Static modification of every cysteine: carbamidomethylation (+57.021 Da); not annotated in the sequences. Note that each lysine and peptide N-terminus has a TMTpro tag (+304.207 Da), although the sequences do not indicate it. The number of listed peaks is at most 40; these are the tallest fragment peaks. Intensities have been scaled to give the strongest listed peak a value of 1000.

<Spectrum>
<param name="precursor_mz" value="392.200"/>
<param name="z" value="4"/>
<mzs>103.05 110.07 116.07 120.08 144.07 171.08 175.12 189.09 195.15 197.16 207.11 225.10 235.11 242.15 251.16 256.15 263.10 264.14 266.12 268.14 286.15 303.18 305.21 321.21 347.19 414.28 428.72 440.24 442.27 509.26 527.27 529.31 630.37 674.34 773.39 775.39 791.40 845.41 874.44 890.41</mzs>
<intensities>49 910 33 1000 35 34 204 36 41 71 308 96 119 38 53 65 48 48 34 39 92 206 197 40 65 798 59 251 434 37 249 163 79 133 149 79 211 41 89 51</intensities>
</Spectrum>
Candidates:
#1 HSFDTFSHQR (confidence 0.99)
Modifications: only the fixed ones
Intensity explained: 89%
Bond coverage: 9 of 9
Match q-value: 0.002
Taxon: Homo sapiens
Stretches of unproven order: none
Peak labels: 175.12: y(1); 303.18: y(2); 440.24: y(3); 527.27: y(4); 264.14: y(4)++; 674.34: y(5); 775.39: y(6); 890.41: y(7); 442.27: b(1); 529.31: b(2); 791.40: b(4); 286.15: y(2)-NH3; 509.26: y(4)-H2O; 256.15: b(2)-H2O++; 773.39: b(4)-H2O; 874.44: b(5)-H2O; 414.28: a(1); 207.11: internal SF-CO; 225.10: internal SH; 235.11: internal SF; 263.10: internal FD; 266.12: internal HQ; 110.07: imm H; 120.08: imm F; 305.21: cleaved tag

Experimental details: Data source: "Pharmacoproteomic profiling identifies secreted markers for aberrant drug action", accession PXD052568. Sample from Homo sapiens. The digest was prepared with trypsin.